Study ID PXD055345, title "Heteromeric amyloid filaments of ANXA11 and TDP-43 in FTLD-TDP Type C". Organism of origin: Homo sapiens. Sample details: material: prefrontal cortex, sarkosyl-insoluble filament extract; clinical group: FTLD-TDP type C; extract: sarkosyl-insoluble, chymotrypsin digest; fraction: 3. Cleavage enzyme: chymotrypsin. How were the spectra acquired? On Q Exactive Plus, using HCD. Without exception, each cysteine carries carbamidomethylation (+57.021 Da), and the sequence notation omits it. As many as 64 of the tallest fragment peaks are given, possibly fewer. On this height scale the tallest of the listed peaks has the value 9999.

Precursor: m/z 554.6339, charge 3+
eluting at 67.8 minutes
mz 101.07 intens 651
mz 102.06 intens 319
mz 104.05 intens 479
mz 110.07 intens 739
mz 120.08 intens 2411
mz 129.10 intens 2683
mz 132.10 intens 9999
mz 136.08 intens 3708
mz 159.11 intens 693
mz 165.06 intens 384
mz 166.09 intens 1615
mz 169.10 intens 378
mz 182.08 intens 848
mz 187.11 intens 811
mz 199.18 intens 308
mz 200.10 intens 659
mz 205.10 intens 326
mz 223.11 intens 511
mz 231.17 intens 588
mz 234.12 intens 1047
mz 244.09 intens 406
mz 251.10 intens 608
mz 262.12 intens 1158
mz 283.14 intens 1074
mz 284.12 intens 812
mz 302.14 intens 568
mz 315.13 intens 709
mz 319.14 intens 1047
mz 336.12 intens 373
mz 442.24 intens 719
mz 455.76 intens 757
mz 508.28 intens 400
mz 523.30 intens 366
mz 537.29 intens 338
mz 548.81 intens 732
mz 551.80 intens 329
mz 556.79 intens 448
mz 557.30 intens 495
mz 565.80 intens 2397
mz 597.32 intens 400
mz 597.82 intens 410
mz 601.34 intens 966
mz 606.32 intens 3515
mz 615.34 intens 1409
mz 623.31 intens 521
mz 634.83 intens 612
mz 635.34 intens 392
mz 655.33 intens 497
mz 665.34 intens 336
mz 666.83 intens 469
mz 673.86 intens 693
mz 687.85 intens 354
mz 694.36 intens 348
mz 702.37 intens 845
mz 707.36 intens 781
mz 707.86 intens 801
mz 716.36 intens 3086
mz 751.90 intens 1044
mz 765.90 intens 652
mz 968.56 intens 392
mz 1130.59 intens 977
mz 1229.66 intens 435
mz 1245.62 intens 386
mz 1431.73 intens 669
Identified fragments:
132.10,y1+
231.17,y2+
187.11,b2+
302.14,b3+
968.56,b9+
548.81,b10++
606.32,b11++
687.85,b12++
1431.73,b13+
716.36,b13++
765.90,b14++
169.10,b2-H2O+
284.12,b3-H2O+
597.32,b11-H2O++
707.36,b13-H2O++
707.86,b13-NH3++
159.11,a2+
200.10,int AQ
244.09,int QD
315.13,int AQD
336.12,int DYG
101.07,Q immonium
136.08,Y immonium
Match: VSDPKRTIAQDYGVL
Probability: 99%
Lower-ranked matches: none
Mods: none; Calculated monoisotopic mass: 1660.8784 Da; Precursor mass error: +0.9 ppm; Bond coverage: 8 of 14; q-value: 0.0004; Source protein: Peroxiredoxin-1 (PRDX1, Q06830); Measured neutral mass: 1660.880 Da; Order not shown by the fragments: V1-S2, P4-A9